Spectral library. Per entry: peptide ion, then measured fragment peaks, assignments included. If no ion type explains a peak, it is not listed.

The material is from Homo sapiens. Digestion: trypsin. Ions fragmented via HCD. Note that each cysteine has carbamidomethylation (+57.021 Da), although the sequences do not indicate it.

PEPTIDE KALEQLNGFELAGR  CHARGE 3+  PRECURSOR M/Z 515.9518
```
(120.0813 43) = immonium F
(232.1413 21) = y2
(303.1783 52) = y3
(313.2238 6) = b3
(346.6908 8) = y6++
(416.2624 72) = y4
(427.7413 19) = b8++
(442.2664 7) = b4
(509.9490 32) = p-H2O+++
(527.2953 12) = y5-H2O
(545.3053 100) = y5
(553.2953 11) = b5-NH3
(570.3261 31) = b5
(683.4102 24) = b6
(692.3751 17) = y6
(749.3943 32) = y7
(797.4539 7) = b7
(837.4542 7) = b8-NH3
(854.4767 32) = b8
(863.4323 16) = y8
(984.5173 13) = b9-NH3
(1001.5424 8) = b9
(1113.5663 7) = b10-NH3
(1130.5823 10) = b10
```
Estimated probability: 99%

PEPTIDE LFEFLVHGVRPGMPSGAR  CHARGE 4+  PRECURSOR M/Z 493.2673
```
(110.0719 16) = immonium H
(120.0812 73) = immonium F
(129.0661 7) = internal GA
(175.1191 9) = y1
(233.1652 40) = a2
(237.1351 5) = internal VH
(249.1239 32) = internal FE-CO
(261.1606 12) = b2
(277.1187 45) = internal FE
(390.2040 9) = b3
(407.8814 41) = y12+++
(424.1875 9) = internal FEF
(487.2652 10) = y5
(527.6245 11) = b14+++
(542.7886 63) = y11++
(602.8060 13) = y12-NH3++
(611.3185 100) = y12++
(660.8524 61) = y13++
(717.3939 36) = y14++
(772.3797 21) = y8
(790.9276 31) = b14++
(855.4515 8) = y16++
(855.9536 10) = y16++ isotope
(1067.5465 8) = y11-NH3
```
Estimated probability: 99%

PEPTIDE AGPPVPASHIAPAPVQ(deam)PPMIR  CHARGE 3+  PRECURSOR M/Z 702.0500
```
(110.0714 9) = immonium H
(141.1021 8) = internal PA-CO
(169.0979 8) = internal PA
(169.1335 22) = internal PV-CO
(175.1194 11) = y1
(197.1288 17) = internal PV
(226.1192 10) = b3
(294.1810 7) = internal PPV
(307.1796 8) = y5++
(393.1905 12) = internal PASH
(394.2451 7) = a5
(422.2395 11) = b5
(469.7610 39) = y8++
(506.2736 17) = internal PASHI
(516.2956 7) = y4
(577.3104 23) = internal PASHIA
(613.3500 100) = y5
(742.3920 32) = y6
(841.4622 13) = y7
(938.5139 54) = y8
(998.5434 15) = b11
(1009.5450 7) = y9
(1106.6057 57) = y10
(1166.6344 16) = b13
(1177.6400 31) = y11
```
Estimated probability: 99%

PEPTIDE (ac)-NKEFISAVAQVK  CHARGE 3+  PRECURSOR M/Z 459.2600
```
(120.0819 34) = immonium F
(129.1032 27) = y1-H2O
(130.0875 11) = y1-NH3
(143.1190 22) = internal AV-CO
(147.1142 22) = y1
(171.1144 11) = internal AV
(200.1052 28) = internal AQ
(246.1837 23) = y2
(258.1469 7) = internal KE
(268.1308 8) = b2-NH3
(272.6787 7) = y5++
(285.1587 95) = b2
(299.1747 44) = internal VAQ
(356.2325 12) = y3-H2O
(357.2166 9) = y3-NH3
(397.1764 8) = b3-NH3
(414.2019 67) = b3
(445.2816 100) = y4
(544.3482 75) = y5
(561.2737 48) = b4
(615.3868 27) = y6
(702.4221 55) = y7
```
Estimated probability: 99%